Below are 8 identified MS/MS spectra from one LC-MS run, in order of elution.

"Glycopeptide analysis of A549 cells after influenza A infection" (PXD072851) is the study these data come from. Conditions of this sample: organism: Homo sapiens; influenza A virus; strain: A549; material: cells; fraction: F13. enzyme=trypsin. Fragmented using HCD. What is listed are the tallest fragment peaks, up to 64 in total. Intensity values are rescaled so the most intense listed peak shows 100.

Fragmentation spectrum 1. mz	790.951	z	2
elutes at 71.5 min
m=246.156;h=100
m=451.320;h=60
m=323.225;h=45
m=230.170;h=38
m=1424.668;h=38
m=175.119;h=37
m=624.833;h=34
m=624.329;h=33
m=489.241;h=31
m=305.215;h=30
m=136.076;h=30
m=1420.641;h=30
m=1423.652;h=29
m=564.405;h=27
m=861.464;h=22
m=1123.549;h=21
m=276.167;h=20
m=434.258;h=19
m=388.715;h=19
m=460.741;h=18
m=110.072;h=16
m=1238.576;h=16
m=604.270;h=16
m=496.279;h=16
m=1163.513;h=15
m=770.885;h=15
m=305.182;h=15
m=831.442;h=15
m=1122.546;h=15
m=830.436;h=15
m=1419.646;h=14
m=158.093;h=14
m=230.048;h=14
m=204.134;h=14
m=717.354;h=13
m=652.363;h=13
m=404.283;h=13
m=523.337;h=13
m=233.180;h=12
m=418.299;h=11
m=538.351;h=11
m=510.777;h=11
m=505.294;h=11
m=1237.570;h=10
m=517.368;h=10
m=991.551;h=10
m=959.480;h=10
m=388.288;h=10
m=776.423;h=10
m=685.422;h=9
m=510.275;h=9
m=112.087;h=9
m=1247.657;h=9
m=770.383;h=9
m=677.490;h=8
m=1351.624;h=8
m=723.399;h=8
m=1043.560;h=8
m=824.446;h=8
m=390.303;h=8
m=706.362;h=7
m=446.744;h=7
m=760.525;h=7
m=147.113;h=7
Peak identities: 451.320: y1 +K[TMTpro] | 538.351: y2 +S | 685.422: y3 +F | 434.258: b1 +[TMTpro]-E | 505.294: b2 +A | 652.363: b3 +F | 723.399: b4 +A | 824.446: b5 +T | 305.215: cleaved tag
Possible identities:
- [TMTpro]-EAFATAFSK[TMTpro] as its M+1 isotope: fairly high, 90%

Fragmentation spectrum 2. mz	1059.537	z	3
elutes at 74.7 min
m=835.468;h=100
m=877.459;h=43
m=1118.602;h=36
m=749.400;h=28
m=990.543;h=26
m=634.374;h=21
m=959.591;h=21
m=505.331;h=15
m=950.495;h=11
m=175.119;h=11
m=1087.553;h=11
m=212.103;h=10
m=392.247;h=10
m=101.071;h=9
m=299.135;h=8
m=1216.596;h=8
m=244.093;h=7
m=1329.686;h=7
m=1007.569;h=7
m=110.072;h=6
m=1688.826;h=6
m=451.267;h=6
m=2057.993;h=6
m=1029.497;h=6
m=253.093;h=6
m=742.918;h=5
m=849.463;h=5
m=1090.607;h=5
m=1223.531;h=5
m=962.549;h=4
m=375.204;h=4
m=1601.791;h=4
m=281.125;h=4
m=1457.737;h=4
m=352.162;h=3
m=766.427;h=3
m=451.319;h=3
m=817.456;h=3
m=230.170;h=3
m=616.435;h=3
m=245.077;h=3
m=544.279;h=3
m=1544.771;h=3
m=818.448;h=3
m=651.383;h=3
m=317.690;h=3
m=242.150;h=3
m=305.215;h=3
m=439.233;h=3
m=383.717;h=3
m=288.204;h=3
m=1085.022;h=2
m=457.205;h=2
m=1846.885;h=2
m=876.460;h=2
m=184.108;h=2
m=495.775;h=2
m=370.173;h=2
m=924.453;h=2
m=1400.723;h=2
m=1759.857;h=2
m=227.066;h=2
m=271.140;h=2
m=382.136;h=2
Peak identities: 175.119: y1 +R | 288.204: y2 +L | 451.267: y3 +Y | 651.383: y5 +SI | 835.468: y7 +PS | 950.495: y8 +D | 1087.553: y9 +H | 544.279: y9++ | 1216.596: y10 +E | 1400.723: y12 +AL | 1457.737: y13 +G | 1544.771: y14 +S | 1601.791: y15 +G | 1688.826: y16 +S | 1759.857: y17 +A | 2057.993: y20 +PNS | 1029.497: y20++ | 392.247: b1 +[TMTpro]-S | 505.331: b2 +I | 634.374: b3 +E | 749.400: b4 +D | 877.459: b5 +Q | 990.543: b6 +L | 1118.602: b7 +Q | 817.456: y7-H2O | 818.448: y7-NH3 | 1085.022: y21-NH3++ | 849.463: a5 | 962.549: a6 | 1090.607: a7 | 184.108: int PN-CO | 212.103: int PN | 227.066: int ED-H2O | 242.150: int QL | 244.093: int DQ | 245.077: int ED | 253.093: int HD | 281.125: int PNS-H2O | 299.135: int PNS | 370.173: int PNSA | 382.136: int EHD | 457.205: int PNSAS | 101.071: immonium Q | 110.072: immonium H | 305.215: cleaved tag
Possible identities:
- [TMTpro]-SIEDQLQPNSASGSGALEHDPSSIYLR as its M+1 isotope: high, 99%

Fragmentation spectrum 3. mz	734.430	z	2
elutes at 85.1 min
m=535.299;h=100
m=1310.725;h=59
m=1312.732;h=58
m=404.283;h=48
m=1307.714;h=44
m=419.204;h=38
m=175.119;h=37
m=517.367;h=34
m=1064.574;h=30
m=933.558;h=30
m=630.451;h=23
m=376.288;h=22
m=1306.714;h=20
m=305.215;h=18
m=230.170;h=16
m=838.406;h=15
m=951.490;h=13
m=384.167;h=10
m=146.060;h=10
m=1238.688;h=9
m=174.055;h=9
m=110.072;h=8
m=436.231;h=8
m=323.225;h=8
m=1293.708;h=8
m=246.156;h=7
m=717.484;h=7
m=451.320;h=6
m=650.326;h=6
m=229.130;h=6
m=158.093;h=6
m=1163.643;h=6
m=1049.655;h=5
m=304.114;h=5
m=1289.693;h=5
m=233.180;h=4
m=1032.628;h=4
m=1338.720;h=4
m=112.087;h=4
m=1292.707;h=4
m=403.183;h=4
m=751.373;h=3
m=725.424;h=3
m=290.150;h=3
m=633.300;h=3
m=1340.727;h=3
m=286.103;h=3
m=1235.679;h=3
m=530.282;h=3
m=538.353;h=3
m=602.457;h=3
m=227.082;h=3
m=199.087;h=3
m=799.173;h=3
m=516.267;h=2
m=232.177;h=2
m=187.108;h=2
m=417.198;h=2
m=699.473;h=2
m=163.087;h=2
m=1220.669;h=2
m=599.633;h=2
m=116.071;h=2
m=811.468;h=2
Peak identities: 175.119: y1 +R | 246.156: y2 +A | 436.231: y3 +W[Trp->Kynurenin] | 535.299: y4 +V | 650.326: y5 +D | 751.373: y6 +T | 838.406: y7 +S | 951.490: y8 +I | 1064.574: y9 +L | 404.283: b1 +[TMTpro]-V | 517.367: b2 +L | 630.451: b3 +I | 717.484: b4 +S | 933.558: b6 +TD | 1032.628: b7 +V | 158.093: y1-NH3 | 229.130: y2-NH3 | 419.204: y3-NH3 | 633.300: y5-NH3 | 699.473: b4-H2O | 376.288: a1 | 602.457: a3 | 725.424: precursor-H2O++ | 286.103: int STD-H2O | 290.150: int VW[Trp->Kynurenin] | 304.114: int STD | 403.183: int STDV | 417.198: int ISTD | 112.087: immonium R-NH3 | 305.215: cleaved tag
Possible identities:
- [TMTpro]-VLISTDVW[Trp->Kynurenin]AR: fairly high, 90%

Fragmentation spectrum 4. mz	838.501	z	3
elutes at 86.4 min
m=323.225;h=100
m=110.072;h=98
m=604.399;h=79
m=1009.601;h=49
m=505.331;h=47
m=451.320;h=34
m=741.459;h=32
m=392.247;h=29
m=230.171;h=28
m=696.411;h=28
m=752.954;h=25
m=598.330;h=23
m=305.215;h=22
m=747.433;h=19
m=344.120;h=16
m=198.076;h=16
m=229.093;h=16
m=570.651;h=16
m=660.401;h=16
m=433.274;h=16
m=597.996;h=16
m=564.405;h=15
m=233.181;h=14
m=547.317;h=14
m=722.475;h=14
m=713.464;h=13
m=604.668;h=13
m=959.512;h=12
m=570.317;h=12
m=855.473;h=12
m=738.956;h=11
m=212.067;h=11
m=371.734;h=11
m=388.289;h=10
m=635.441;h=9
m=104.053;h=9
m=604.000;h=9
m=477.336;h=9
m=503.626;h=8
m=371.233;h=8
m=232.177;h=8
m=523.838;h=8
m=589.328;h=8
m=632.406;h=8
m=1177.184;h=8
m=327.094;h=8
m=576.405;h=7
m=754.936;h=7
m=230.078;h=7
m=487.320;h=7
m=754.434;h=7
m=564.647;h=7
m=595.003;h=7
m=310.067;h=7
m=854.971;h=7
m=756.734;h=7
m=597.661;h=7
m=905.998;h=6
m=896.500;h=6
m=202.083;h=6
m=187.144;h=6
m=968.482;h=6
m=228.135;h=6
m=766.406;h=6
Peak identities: 451.320: y1 +K[TMTpro] | 564.405: y2 +L | 635.441: y3 +A | 722.475: y4 +S | 1009.601: y6 +PW[Trp->Kynurenin] | 433.274: b1 +[TMTpro]-Q | 547.317: b2 +N | 660.401: b3 +I | 747.433: b4 +S | 959.512: b6 +PD | 696.411: b7++ +K[TMTpro] | 752.954: b8++ +I | 632.406: a3 | 305.215: cleaved tag
Possible identities:
- [TMTpro]-QNISPDK[TMTpro]IPW[Trp->Kynurenin]SALK[TMTpro]: fairly high, 90%

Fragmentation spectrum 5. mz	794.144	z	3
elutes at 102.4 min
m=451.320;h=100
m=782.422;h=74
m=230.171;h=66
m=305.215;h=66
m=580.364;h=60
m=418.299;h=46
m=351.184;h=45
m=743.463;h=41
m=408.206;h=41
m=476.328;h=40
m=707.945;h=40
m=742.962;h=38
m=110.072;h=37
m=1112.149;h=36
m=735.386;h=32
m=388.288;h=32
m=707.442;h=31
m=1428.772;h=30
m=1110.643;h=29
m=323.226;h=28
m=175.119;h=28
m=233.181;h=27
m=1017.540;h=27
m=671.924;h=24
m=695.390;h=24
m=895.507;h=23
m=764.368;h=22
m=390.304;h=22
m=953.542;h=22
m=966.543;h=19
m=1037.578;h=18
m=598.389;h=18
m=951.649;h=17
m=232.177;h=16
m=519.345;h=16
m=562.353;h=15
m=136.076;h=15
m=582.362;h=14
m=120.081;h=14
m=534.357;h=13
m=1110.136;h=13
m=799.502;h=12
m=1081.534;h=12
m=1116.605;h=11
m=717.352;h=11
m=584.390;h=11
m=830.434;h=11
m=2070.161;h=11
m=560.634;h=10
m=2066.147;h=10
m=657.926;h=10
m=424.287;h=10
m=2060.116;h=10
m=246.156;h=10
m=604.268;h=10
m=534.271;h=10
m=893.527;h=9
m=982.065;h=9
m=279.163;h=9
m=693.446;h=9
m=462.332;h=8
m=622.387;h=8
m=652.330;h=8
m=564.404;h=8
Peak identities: 451.320: y1 +K[TMTpro] | 580.364: y2 +E | 695.390: y3 +D | 782.422: y4 +S | 895.507: y5 +I | 966.543: y6 +A | 1037.578: y7 +A | 1428.772: y10 +PFF | 418.299: b1 +[TMTpro]-I | 519.345: b2 +T | 951.649: b3 +K[TMTpro] | 476.328: b3++ | 598.389: b5++ +PF | 671.924: b6++ +F | 707.442: b7++ +A | 742.962: b8++ +A | 799.502: b9++ +I | 562.353: y2-H2O | 390.304: a1 | 534.271: int PFFAA | 534.357: int TK[TMTpro] | 120.081: immonium F | 305.215: cleaved tag | 707.945: b7++ isotope | 743.463: b8++ isotope
Possible identities:
- [TMTpro]-ITK[TMTpro]PFFAAISDEK[TMTpro] as its M+1 isotope: high, 99%

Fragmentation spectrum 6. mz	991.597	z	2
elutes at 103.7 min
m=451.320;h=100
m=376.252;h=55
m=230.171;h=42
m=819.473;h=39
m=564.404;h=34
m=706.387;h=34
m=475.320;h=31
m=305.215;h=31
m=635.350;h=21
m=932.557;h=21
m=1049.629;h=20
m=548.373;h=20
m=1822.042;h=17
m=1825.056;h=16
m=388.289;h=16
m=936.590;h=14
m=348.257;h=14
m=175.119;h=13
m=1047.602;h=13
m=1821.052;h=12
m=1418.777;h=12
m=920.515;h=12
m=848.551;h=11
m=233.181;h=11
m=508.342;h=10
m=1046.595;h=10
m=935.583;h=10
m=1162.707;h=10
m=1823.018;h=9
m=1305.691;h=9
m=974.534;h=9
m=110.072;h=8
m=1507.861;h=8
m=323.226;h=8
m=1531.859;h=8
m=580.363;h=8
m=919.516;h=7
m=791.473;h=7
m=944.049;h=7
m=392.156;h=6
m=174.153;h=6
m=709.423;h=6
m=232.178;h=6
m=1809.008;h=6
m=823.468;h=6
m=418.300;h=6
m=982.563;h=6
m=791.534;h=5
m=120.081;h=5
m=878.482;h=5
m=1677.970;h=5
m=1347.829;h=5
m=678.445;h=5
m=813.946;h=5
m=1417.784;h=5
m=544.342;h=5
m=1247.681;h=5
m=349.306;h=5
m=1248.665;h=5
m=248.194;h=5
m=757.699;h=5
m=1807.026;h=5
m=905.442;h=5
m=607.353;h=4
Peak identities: 451.320: y1 +K[TMTpro] | 564.404: y2 +I | 791.534: y5 +GGI | 848.551: y6 +G | 935.583: y7 +S | 1049.629: y8 +N | 1162.707: y9 +L | 376.252: b1 +[TMTpro]-A | 475.320: b2 +V | 635.350: b3 +C[Carbamidomethyl] | 706.387: b4 +A | 819.473: b5 +L | 932.557: b6 +L | 1046.595: b7 +N | 1247.681: b10 +SGG | 1417.784: b12 +GI | 348.257: a1 | 607.353: a3 | 791.473: a5 | 305.215: cleaved tag | 936.590: y7 isotope | 1047.602: b7 isotope | 1418.777: b12 isotope
Possible identities:
- [TMTpro]-AVC[Carbamidomethyl]ALLNSGGGIIK[TMTpro] as its M+1 isotope: high, 99%

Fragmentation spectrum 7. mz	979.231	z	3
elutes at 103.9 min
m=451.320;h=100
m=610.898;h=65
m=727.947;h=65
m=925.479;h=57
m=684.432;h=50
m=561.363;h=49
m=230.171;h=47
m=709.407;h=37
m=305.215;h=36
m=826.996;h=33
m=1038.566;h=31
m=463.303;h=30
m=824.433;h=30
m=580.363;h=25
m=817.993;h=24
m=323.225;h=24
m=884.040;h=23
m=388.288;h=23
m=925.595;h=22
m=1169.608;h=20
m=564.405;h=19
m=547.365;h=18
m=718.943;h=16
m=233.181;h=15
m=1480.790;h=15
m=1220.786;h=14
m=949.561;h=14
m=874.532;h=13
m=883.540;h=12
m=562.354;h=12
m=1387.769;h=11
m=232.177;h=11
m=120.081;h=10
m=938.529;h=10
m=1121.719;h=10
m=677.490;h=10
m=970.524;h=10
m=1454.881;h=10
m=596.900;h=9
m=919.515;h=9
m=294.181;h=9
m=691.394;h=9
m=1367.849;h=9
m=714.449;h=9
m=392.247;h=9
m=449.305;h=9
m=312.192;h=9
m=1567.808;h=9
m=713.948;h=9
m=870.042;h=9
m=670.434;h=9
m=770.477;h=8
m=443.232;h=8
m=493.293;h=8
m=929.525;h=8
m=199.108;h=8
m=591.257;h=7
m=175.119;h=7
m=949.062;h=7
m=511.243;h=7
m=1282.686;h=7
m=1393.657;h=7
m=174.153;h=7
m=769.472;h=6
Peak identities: 451.320: y1 +K[TMTpro] | 580.363: y2 +E | 709.407: y3 +E | 824.433: y4 +D | 925.479: y5 +T | 1038.566: y6 +L | 1169.608: y7 +M | 1282.686: y8 +L | 1480.790: y10 +PT | 392.247: b1 +[TMTpro]-S | 493.293: b2 +T | 925.595: b3 +K[TMTpro] | 463.303: b3++ | 1121.719: b5 +PV | 561.363: b5++ | 1220.786: b6 +V | 610.898: b6++ | 1367.849: b7 +F | 684.432: b7++ | 1454.881: b8 +S | 727.947: b8++ | 826.996: b10++ +PT | 883.540: b11++ +L | 949.062: b12++ +M | 562.354: y2-H2O | 691.394: y3-H2O | 718.943: b8-H2O++ | 817.993: b10-H2O++ | 874.532: b11-H2O++ | 199.108: int PT | 294.181: int PTL-H2O | 312.192: int PTL | 443.232: int PTLM | 120.081: immonium F | 305.215: cleaved tag | 884.040: b11++ isotope | 949.561: b12++ isotope
Possible identities:
- [TMTpro]-STK[TMTpro]PVVFSPTLMLTDEEK[TMTpro] as its M+1 isotope: high, 99%

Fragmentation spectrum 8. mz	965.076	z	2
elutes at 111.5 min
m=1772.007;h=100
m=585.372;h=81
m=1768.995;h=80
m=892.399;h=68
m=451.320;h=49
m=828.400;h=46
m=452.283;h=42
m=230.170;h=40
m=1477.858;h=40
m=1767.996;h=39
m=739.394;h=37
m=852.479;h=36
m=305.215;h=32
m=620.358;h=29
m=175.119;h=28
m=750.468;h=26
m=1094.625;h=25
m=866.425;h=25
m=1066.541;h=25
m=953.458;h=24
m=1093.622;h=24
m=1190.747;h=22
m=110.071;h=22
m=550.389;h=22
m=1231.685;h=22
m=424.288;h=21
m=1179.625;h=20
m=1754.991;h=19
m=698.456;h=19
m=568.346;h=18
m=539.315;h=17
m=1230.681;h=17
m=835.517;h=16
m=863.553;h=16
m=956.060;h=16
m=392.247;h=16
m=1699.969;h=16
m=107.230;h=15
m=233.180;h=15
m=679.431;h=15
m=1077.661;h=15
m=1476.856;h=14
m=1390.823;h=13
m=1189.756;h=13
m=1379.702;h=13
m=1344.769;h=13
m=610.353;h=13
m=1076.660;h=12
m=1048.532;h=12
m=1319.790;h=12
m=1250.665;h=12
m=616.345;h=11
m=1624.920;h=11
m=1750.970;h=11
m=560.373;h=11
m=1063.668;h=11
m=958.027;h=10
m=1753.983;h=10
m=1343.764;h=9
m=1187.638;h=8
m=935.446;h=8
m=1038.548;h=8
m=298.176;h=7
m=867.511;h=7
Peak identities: 175.119: y1 +R | 585.372: y5 | 698.456: y6 +I | 835.517: y7 +H | 1076.660: y9 +IQ | 1476.856: y13 | 452.283: b1 +[TMTpro]-F | 539.315: b2 +S | 610.353: b3 +A | 739.394: b4 +E | 852.479: b5 +L | 1093.622: b7 +IQ | 1230.681: b8 +H | 1343.764: b9 +I | 568.346: y5-NH3 | 424.288: a1 | 956.060: precursor-NH3++ | 298.176: int PLS | 110.071: immonium H | 305.215: cleaved tag | 1077.661: y9 isotope | 1094.625: b7 isotope | 1231.685: b8 isotope | 1344.769: b9 isotope | 1477.858: y13 isotope
Possible identities:
- [TMTpro]-FSAELIQHIPLSLR as its M+1 isotope: fairly high, 90%